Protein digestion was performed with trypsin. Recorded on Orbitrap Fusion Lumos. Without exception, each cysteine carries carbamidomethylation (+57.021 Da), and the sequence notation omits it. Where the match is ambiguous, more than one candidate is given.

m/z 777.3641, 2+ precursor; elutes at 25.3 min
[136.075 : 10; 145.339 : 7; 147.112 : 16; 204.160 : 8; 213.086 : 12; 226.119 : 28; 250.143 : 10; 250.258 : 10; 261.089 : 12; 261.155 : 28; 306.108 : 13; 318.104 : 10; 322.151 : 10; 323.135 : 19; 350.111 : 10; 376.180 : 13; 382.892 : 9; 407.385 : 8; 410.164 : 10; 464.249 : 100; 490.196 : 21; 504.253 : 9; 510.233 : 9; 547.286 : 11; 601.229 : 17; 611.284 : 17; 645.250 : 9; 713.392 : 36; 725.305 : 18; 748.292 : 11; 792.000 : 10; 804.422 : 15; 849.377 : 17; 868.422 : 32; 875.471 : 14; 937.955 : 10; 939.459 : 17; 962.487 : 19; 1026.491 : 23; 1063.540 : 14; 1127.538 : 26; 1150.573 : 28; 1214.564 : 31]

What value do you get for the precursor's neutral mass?
Computed: 1552.714 Da. Method: (m/z − 1.00728) × 2.

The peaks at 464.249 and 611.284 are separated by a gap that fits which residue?
Difference 147.035, in line with methionine (M) with oxidation (residue mass 147.035).

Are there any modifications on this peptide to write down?
Yes, the peptide has oxidation on M11.

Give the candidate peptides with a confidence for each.
NPQSTSAGSIM[+15.9949]PGYK (confidence 0.99)

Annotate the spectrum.
  147.11 y1
  464.25 y4
  611.28 y5
  868.42 y8
  939.46 y9
  1026.49 y10
  1127.54 y11
  1214.56 y12
  547.29 y5-CH4SO
  804.42 y8-CH4SO
  962.49 y10-CH4SO
  1063.54 y11-CH4SO
  1150.57 y12-CH4SO
  322.15 b3-H2O
  323.14 b3-NH3
  410.16 b4-NH3
  510.23 b5-H2O
  226.12 internal-PQ
  136.08 imm. Y

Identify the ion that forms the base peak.
At m/z 464.249: y4, corresponding to the last 4 residues (PGYK), charge 1+.

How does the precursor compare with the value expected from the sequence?
The deviation from the calculated m/z of 777.3669 is -3.5 ppm.